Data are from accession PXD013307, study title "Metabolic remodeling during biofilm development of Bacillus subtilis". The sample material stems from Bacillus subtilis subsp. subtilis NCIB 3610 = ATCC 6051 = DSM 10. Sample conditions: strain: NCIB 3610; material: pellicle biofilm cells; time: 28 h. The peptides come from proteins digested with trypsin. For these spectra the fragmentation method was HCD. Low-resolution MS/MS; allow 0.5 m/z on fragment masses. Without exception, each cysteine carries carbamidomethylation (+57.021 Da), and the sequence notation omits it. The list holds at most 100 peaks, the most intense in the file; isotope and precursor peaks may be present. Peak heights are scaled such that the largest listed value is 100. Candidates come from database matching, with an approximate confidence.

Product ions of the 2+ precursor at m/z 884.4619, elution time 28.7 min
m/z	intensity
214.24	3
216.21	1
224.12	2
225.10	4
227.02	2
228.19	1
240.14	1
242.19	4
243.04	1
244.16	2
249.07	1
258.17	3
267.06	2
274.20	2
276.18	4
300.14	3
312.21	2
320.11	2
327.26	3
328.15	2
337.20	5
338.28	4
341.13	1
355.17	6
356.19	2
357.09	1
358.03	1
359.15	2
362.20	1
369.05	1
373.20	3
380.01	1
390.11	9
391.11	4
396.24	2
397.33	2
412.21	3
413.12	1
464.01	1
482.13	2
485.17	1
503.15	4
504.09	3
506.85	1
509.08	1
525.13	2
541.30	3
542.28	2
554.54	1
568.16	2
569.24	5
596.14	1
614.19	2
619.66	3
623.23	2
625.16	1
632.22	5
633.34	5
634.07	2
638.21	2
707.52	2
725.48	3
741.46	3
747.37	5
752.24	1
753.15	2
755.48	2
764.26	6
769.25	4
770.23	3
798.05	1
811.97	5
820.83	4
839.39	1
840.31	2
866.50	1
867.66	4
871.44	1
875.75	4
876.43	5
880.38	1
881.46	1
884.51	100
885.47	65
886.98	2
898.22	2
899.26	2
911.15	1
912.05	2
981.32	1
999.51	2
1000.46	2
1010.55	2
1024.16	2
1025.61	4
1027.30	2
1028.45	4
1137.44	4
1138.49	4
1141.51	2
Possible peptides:
1. KLLGESLEEHEINEK	99%
PTMs: none | Chemical formula: C76H126N20O28 | Monoisotopic mass: 1766.9050 Da | Error: +2.4 ppm | Matched intensity: 21% | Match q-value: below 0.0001 | Protein: SPbeta prophage-derived pesticidal crystal protein-like YokG (yokG, O32000) | Protein positions: 211-225 | Taxon: Bacillus subtilis
Explained peaks: 224.12 [b2-H2O], 225.10 [b2-NH3], 242.19 [b2], 276.18 [y2], 327.26 [a3], 337.20 [b3-H2O], 355.17 [b3], 356.19 [b3 M+1], 390.11 [y3], 412.21 [b4], 485.17 [y4-H2O], 503.15 [y4], 541.30 [b5], 632.22 [y5], 633.34 [b11++], 741.46 [b7], 752.24 [y6-NH3], 764.26 [y13++], 769.25 [y6], 820.83 [y14++], 875.75 [p-H2O++], 898.22 [y7], 999.51 [b9], 1027.30 [y8]